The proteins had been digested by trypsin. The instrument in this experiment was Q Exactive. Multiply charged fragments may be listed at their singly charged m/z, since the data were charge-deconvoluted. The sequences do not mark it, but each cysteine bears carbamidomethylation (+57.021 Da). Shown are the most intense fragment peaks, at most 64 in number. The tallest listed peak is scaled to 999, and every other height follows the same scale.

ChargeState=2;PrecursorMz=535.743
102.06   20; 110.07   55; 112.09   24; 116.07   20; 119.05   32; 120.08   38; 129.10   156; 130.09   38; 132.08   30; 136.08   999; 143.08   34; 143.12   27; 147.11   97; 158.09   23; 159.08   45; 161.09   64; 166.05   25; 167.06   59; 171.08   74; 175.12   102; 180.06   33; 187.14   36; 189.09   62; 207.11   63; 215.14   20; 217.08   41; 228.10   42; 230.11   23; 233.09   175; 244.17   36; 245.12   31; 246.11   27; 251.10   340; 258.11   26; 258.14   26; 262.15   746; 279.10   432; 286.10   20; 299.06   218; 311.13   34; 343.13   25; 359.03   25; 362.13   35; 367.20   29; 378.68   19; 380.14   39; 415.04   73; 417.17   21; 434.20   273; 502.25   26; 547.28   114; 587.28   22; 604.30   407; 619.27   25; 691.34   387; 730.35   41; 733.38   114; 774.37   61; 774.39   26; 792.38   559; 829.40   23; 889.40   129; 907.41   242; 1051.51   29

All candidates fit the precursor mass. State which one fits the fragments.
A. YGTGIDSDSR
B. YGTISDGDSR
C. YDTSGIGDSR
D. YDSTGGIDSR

C = YDTSGIGDSR. Matched b and y ion counts: 3 for A, 4 for B, 10 for C and 7 for D.

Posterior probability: 99%
Identified fragments:
* 136.08 = imm(Y)
* 262.15 = y2
* 792.38 = y8
* 279.10 = b2
* 604.30 = y6
* 691.34 = y7
* 251.10 = a2
* 434.20 = y4
* 907.41 = y9
* 889.40 = y9-18
* 547.28 = y5
* 175.12 = y1
* 171.08 = internal TS-18
* 161.09 = internal TS-28
* 189.09 = internal TS
* 774.37 = y8-18
* 228.10 = internal TSG-18
* 217.08 = internal DT
* 380.14 = b3
* 362.13 = b3-18
* 245.12 = y2-17
* 246.11 = internal TSG
* 258.14 = internal SGI
* 619.27 = b6-18
* 112.09 = imm(R-17)
* 158.09 = y1-17
* 587.28 = y6-17
* 417.17 = y4-17